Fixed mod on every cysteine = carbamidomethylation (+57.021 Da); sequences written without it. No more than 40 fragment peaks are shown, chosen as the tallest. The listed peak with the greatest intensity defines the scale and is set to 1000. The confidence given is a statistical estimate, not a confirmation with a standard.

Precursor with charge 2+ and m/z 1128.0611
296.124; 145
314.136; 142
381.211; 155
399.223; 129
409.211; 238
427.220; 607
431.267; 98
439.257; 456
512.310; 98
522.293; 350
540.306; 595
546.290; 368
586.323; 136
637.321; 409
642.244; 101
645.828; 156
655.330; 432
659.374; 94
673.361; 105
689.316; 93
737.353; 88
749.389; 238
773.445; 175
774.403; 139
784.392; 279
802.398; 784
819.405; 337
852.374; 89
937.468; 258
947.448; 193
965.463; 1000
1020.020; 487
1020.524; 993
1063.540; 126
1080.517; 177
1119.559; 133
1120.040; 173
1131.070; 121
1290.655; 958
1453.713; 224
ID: ESPIIDFYPLNFCIDLNGK (confident)
Molecular formula: C104H155N23O31S | Calculated monoisotopic mass: 2254.0980 Da | Precursor error: +4.3 ppm | Backbone bonds with an ion: 13 of 18 | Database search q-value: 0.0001 | Neutral mass: 2254.108 Da
Fragment ions:
296.124; 145 <b3-H2O>
314.136; 142 <b3>
381.211; 155 <unknown>
399.223; 129 <a4>
409.211; 238 <b4-H2O>
427.220; 607 <b4>
431.267; 98 <y4>
439.257; 456 <internal PIID>
512.310; 98 <a5>
522.293; 350 <b5-H2O>
540.306; 595 <b5>
546.290; 368 <y5>
586.323; 136 <internal PIIDF>
637.321; 409 <b6-H2O>
642.244; 101 <unknown>
645.828; 156 <y11^2+>
655.330; 432 <b6>
659.374; 94 <y6>
673.361; 105 <unknown>
689.316; 93 <unknown>
737.353; 88 <unknown>
749.389; 238 <internal PIIDFY>
773.445; 175 <unknown>
774.403; 139 <a7>
784.392; 279 <b7-H2O>
802.398; 784 <b7>
819.405; 337 <y7>
852.374; 89 <unknown>
937.468; 258 <a8>
947.448; 193 <b8-H2O>
965.463; 1000 <b8>
1020.020; 487 <y17^2+>
1020.524; 993 <y17^2+ iso1>
1063.540; 126 <y18^2+>
1080.517; 177 <y9>
1119.559; 133 <p-NH3^2+>
1120.040; 173 <unknown>
1131.070; 121 <unknown>
1290.655; 958 <y11>
1453.713; 224 <y12>

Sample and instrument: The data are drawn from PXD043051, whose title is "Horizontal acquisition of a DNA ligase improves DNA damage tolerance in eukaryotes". Taxon: Adineta vaga. Experimental condition: material: whole animal soluble protein extract. Digest: trypsin. Source instrument: timsTOF Pro.